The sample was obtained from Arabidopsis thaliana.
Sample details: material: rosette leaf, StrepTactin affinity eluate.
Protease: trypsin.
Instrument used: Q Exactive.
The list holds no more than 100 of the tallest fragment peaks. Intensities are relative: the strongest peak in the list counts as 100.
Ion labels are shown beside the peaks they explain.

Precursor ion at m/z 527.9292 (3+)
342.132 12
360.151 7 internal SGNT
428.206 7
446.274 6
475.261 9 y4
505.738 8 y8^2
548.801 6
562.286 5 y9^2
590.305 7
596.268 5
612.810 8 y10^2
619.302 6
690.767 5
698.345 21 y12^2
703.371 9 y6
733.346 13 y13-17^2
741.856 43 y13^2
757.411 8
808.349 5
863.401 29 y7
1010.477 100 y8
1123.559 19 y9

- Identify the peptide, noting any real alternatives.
  VSGNTIFC[Carbamidomethyl]LDRDGK
Reliability: secure

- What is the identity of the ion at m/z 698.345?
  What appears at m/z 698.345 is y12^2, namely the last 12 residues (GNTIFCLDRDGK), charge 2+.

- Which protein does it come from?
  Coatomer subunit alpha-1 (At1g62020, Q94A40), residues 575 to 588 (not unique: other genes encoding it, 5).

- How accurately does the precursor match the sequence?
  That is an error of +2.6 ppm, since the calculated m/z is 527.9278.

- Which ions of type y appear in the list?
  y4, y6, y7, y8, y9, y10, y12 and y13.